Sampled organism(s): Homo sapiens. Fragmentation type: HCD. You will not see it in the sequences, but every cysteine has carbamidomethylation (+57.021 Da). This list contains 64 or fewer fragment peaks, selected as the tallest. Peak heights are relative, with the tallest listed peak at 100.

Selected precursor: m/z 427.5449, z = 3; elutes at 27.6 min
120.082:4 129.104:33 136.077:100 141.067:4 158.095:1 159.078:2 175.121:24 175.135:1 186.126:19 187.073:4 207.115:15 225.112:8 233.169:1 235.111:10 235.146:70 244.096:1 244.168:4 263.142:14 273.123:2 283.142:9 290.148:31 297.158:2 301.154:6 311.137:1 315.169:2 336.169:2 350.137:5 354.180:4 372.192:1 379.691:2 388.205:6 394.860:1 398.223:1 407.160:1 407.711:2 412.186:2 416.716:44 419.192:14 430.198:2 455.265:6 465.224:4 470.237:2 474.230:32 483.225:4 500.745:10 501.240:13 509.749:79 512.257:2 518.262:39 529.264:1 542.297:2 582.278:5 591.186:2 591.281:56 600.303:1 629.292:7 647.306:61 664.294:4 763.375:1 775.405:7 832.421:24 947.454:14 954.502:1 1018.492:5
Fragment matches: immonium Y at 136.077; y1-NH3 at 158.095; int. AD-CO at 159.078; y1 at 175.121; int. GK at 186.126; int. AD at 187.073; int. YA-CO at 207.115; int. YA at 235.111; a2 at 235.146; int. ADG at 244.096; b2 at 263.142; y2-NH3 at 273.123; y2 at 290.148; int. GKE-H2O at 297.158; int. DGK at 301.154; int. GKE at 315.169; int. YAD at 350.137; int. ADGK at 372.192; y6-NH3++ at 379.691; y6++ at 388.205; int. YADG at 407.160; y7-H2O++ at 407.711; y7++ at 416.716; y3 at 419.192; int. DGKE at 430.198; y8-H2O++ at 465.224; y8++ at 474.230; y9-H2O++ at 500.745; y4-NH3 at 501.240; y9++ at 509.749; y4 at 518.262; y10-H2O++ at 582.278; y10++ at 591.281; y5-H2O at 629.292; y5 at 647.306; b7 at 763.375; y6 at 775.405; y7 at 832.421; y8 at 947.454; y9 at 1018.492
Candidate sequences:
- VYADGKEVEDR - near certain, 99%
Mods: none
Chemical formula: C54H85N15O21
Calculated monoisotopic mass: 1279.6044 Da
Precursor error: +6.6 ppm